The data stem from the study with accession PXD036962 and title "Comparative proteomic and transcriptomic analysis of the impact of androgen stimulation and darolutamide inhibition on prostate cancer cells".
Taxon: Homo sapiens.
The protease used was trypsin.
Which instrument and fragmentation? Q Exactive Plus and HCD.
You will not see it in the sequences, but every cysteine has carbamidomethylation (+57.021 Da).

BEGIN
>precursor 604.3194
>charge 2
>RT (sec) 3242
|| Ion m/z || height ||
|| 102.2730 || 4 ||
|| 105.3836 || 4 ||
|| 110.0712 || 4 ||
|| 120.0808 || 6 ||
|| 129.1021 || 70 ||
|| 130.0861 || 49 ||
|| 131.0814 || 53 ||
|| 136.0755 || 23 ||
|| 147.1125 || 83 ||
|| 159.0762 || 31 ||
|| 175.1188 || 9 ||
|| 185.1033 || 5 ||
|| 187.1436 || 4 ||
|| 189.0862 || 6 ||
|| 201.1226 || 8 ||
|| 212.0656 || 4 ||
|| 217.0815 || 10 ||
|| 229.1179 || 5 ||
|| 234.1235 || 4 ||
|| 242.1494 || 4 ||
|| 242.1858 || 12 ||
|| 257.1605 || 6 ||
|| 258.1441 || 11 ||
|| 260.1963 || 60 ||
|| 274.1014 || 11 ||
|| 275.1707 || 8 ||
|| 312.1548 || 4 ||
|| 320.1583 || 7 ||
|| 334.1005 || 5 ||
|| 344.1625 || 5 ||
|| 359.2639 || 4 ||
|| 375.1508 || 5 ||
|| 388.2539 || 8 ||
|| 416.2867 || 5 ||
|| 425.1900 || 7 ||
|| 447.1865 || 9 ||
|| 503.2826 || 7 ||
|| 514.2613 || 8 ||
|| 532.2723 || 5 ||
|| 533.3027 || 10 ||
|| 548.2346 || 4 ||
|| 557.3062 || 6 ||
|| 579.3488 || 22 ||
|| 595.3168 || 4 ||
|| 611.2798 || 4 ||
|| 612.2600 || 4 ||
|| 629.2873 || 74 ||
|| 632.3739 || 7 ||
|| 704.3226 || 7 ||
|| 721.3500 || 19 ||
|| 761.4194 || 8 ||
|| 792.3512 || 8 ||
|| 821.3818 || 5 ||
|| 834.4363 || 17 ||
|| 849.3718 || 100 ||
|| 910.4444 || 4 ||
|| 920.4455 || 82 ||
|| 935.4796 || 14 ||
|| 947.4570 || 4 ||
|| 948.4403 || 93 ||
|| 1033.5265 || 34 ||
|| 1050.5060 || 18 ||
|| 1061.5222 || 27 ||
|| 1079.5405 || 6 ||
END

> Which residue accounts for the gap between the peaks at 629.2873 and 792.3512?
They sit 163.0639 apart, and that matches tyrosine (Y) (residue mass 163.0633).

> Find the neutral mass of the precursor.
Applying (m/z − 1.00728) × 2 yields 1206.624 Da.

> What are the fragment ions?
147.1125 (y1 +K); 260.1963 (y2 +L); 359.2639 (y3 +V); 416.2867 (y4 +G); 579.3488 (y5 +Y); 910.4444 (y8 +SED); 185.1033 (b1 +[+27.9949]-R); 514.2613 (b4 +LSE); 629.2873 (b5 +D); 792.3512 (b6 +Y); 849.3718 (b7 +G); 425.1900 (b7^2+); 948.4403 (b8 +V); 1061.5222 (b9 +L); 129.1021 (y1-H2O); 130.0861 (y1-NH3); 242.1858 (y2-H2O); 611.2798 (b5-H2O); 612.2600 (b5-NH3); 821.3818 (a7); 920.4455 (a8); 1033.5265 (a9); 595.3168 (parent-H2O^2+); 189.0862 (internal SE-CO); 201.1226 (internal LS); 217.0815 (internal SE); 320.1583 (internal YGV); 136.0755 (imm. Y)

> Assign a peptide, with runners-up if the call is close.
[+27.9949]-RLSEDYGVLK - 85% or something unlisted - 15%

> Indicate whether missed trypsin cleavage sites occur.
The sequence shows 1: after R1.